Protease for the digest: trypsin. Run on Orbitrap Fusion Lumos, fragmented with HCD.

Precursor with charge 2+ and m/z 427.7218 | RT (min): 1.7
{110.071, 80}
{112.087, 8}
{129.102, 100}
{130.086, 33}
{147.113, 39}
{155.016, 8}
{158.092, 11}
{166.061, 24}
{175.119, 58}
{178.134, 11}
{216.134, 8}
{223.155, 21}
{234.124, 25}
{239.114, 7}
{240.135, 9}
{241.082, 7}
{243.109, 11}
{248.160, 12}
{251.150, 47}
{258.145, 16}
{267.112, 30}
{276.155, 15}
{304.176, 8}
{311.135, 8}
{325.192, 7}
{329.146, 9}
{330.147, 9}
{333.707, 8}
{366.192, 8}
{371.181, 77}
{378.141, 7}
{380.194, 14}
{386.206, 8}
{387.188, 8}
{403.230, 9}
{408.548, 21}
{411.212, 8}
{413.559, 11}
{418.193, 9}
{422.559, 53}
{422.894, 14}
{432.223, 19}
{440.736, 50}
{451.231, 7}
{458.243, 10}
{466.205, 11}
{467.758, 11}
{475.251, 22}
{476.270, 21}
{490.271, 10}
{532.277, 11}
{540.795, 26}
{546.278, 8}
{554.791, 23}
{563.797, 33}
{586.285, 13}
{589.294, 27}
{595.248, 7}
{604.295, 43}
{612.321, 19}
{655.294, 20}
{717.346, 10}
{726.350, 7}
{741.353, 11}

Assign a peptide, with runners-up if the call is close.
LHEAQEK
Conf.: 99%

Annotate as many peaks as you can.
110.071 (imm(H)), 129.102 (y1-H2O+), 130.086 (y1-NH3+), 147.113 (y1+), 223.155 (a2+), 251.150 (b2+), 258.145 (y2-H2O+), 276.155 (y2+), 311.135 (int EAQ-H2O), 329.146 (int EAQ), 371.181 (y6++), 380.194 (b3+), 386.206 (y3-H2O+), 387.188 (y3-NH3+), 451.231 (b4+), 466.205 (int HEAQ), 475.251 (y4+), 586.285 (y5-H2O+), 604.295 (y5+), 741.353 (y6+)

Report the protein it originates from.
Cytospin-A (SPECC1L, Q69YQ0), residues 778 to 784.

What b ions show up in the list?
b2, b3 and b4.